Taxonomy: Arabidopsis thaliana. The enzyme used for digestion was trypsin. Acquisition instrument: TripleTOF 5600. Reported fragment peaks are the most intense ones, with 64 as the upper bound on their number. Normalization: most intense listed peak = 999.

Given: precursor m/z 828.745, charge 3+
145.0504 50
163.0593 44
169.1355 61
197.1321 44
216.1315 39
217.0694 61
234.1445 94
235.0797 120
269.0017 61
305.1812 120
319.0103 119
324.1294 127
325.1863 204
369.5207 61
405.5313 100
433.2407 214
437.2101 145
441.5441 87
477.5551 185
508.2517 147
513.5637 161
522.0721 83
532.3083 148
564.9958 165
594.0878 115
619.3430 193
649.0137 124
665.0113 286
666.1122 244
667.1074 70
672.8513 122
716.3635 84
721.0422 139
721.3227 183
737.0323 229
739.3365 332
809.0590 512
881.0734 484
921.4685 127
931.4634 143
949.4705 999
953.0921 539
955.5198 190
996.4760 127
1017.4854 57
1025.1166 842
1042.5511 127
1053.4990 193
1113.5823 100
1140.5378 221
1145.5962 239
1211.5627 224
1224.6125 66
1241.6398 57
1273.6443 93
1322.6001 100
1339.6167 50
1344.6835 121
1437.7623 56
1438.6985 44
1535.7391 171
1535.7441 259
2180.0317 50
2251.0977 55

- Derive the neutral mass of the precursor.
  First m/z − 1.00728, then × 3: 2483.213 Da.

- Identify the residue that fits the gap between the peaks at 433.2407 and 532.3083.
  With a residue mass of 99.0684, valine (V) matches the gap of 99.0676.

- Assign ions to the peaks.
  y2 +SK 234.1445, y3 +A 305.1812, y4 +Q 433.2407, y5 +V 532.3083, y6 +S 619.3430, y9 +S(ph)PL 996.4760, y10 +G 1053.4990, y11 +S 1140.5378, y12 +A 1211.5627, y13 +Q 1339.6167, y14 +V 1438.6985, y15 +P 1535.7441, b3 +HDA 324.1294, b4 +I 437.2101, b5 +A 508.2517, b8 +SGS 739.3365, b10 +PL 949.4705, b12 +PV 1145.5962, b13 +Q 1273.6443, b14 +A 1344.6835, b14(2+) 672.8513, b15(2+) +S 716.3635, b22 2180.0317, b23 +A 2251.0977, y2-18 216.1315, y10-98 955.5198, y11-98 1042.5511, y12-98 1113.5823, y13-98 1241.6398, y13-17 1322.6001, y15-98 1437.7623, b2-18 235.0797, b8-18 721.3227, b10-18 931.4634, b21-18(2+) 1017.4854, PVQ internal 325.1863

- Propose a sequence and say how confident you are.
  HDAIASGSPLPVQASGS(ph)PLSVQASK (high, 98%)

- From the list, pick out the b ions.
  b3, b4, b5, b8, b10, b12, b13, b14, b15, b22 and b23.

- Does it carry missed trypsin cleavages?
  Count: 0.

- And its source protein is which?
  TOM1-like protein 6 (TOL6, O80910), residues 312 to 336 (other genes whose proteins hold it: 3).

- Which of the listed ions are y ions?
  y2, y3, y4, y5, y6, y9, y10, y11, y12, y13, y14 and y15.